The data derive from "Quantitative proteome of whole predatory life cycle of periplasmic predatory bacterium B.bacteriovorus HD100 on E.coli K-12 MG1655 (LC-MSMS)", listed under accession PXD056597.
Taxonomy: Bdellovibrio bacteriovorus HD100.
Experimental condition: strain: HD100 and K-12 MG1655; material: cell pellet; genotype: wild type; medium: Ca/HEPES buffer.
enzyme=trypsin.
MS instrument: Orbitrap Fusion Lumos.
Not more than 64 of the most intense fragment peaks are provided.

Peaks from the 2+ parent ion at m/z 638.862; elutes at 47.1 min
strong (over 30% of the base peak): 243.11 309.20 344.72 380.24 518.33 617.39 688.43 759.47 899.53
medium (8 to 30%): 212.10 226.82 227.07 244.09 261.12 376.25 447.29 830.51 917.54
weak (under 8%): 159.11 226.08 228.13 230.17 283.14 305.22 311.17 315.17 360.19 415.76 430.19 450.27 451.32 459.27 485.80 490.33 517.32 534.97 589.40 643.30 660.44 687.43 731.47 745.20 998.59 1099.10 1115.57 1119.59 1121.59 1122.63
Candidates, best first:
1. [TMTpro]-AAAVAAASVQN [near certain]
Calculated monoisotopic mass: 1275.7108 Da | Intensity explained: 65% | Source protein: Uncharacterized protein (Bd2353, Q6MKN5) | Position in protein: 38-48 | Order not shown by the fragments: Q10-N11
Annotated peaks: 228.13 is internal VQ; 243.11 is y2-H2O; 244.09 is y2-NH3; 261.12 is y2; 305.22 is whole tag; 315.17 is internal SVQ; 360.19 is y3; 376.25 is b1; 430.19 is y4-NH3; 447.29 is b2; 490.33 is a3; 518.33 is b3; 589.40 is a4; 617.39 is b4; 643.30 is y7-NH3; 660.44 is a5; 688.43 is b5; 731.47 is a6; 759.47 is b6; 830.51 is b7; 899.53 is b8-H2O; 917.54 is b8; 998.59 is b9-H2O